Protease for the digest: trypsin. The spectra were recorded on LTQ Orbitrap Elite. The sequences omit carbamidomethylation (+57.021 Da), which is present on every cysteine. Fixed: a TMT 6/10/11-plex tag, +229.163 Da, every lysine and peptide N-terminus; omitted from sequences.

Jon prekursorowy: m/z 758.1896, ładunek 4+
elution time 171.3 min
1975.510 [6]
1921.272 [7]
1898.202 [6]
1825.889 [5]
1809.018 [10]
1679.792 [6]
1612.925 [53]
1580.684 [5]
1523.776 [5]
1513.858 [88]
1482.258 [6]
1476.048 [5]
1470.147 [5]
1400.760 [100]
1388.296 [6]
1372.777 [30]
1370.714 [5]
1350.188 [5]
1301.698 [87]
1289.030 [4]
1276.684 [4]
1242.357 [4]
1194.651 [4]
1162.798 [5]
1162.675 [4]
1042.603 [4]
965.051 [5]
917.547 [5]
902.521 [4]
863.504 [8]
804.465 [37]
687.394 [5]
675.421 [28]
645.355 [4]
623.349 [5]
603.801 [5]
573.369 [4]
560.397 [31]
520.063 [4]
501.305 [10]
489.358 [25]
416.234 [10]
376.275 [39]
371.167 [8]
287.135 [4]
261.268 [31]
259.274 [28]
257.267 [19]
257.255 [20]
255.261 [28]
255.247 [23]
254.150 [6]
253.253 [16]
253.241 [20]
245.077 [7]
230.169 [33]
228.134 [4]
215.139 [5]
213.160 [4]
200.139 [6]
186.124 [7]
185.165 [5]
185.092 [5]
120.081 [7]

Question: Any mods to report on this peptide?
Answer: No modifications to list.

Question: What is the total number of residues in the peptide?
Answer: It has 22 residues.

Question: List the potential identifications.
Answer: ADIKDENGVLVLTTANIEDALK
ID confidence: firm
Also possible: nothing close

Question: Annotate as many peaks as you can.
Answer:
- b9, 1400.760
- b10, 1513.858
- b8, 1301.698
- b11, 1612.925
- y1, 376.275
- y5, 804.465
- cleaved tag, 230.169
- y3, 560.397
- a9, 1372.777
- y4, 675.421
- y2, 489.358
- b2, 416.234
- b5 2+, 501.305
- b12 2+, 863.504
- internal-DE, 245.077
- internal-NI-CO, 200.139
- internal-VL-CO, 185.165
- internal-LT, 215.139
- y6, 917.547
- internal-VL, 213.160
- internal-NI, 228.134
- internal-TAN, 287.135